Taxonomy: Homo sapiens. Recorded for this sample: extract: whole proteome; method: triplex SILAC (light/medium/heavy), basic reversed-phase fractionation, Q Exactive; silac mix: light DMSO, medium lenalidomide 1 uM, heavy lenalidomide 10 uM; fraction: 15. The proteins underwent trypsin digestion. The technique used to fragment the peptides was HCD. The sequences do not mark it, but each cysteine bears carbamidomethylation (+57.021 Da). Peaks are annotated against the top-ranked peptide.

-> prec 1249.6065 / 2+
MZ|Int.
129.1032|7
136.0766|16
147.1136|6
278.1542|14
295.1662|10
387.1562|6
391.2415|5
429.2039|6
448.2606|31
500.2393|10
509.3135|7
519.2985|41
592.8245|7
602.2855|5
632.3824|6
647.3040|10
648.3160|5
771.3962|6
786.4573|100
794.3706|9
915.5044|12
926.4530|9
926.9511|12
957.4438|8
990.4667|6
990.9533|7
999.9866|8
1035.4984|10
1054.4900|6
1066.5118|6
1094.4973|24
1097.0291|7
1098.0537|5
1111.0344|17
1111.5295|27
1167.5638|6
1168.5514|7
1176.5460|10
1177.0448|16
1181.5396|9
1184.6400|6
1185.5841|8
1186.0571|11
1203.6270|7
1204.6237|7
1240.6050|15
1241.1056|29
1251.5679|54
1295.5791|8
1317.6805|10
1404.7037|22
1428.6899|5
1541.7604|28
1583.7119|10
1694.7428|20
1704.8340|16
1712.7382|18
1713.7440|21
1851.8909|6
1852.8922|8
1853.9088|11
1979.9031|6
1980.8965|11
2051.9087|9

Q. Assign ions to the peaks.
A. 147.11 (y1 +K) | 278.15 (y2 +M) | 391.24 (y3 +L) | 448.26 (y4 +G) | 519.30 (y5 +A) | 632.38 (y6 +I) | 786.46 (y8 +PG) | 915.50 (y9 +E) | 1203.63 (y11 +CK) | 1317.68 (y12 +N) | 1404.70 (y13 +S) | 1541.76 (y14 +H) | 771.40 (y14^2+) | 1704.83 (y15 +Y) | 1851.89 (y16 +F) | 926.45 (y16^2+) | 999.99 (y17^2+ +F) | 1035.50 (y18^2+ +A) | 429.20 (b4) | 500.24 (b5 +A) | 647.30 (b6 +F) | 794.37 (b7 +F) | 957.44 (b8 +Y) | 1094.50 (b9 +H) | 1181.54 (b10 +S) | 1295.58 (b11 +N) | 1583.71 (b13 +CK) | 1712.74 (b14 +E) | 1979.90 (b17 +PGI) | 990.47 (b17^2+) | 1054.49 (b19^2+ +AG) | 1111.03 (b20^2+ +L) | 1176.55 (b21^2+ +M) | 129.10 (y1-18) | 1694.74 (b14-18) | 1066.51 (a9) | 1240.61 (p-18^2+) | 1241.11 (p-17^2+) | 387.16 (GEEA internal) | 509.31 (PGIAGL internal) | 136.08 (Imm-Y) | 926.95 (y16^2+ isotope) | 1111.53 (b20^2+ isotope) | 1177.04 (b21^2+ isotope) | 1204.62 (y11 isotope) | 1713.74 (b14 isotope) | 1852.89 (y16 isotope) | 1853.91 (y16 2nd isotope) | 1980.90 (b17 isotope)

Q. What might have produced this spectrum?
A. {"LGEEAFFYHSNCKEPGIAGLMK": 0.99}

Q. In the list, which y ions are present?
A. y1, y2, y3, y4, y5, y6, y8, y9, y11, y12, y13, y14, y15, y16, y17 and y18.

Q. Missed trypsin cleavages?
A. 1 missed: after K13.

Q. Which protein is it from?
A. Thymocyte nuclear protein 1 (THYN1, Q9P016), residues 107 to 128.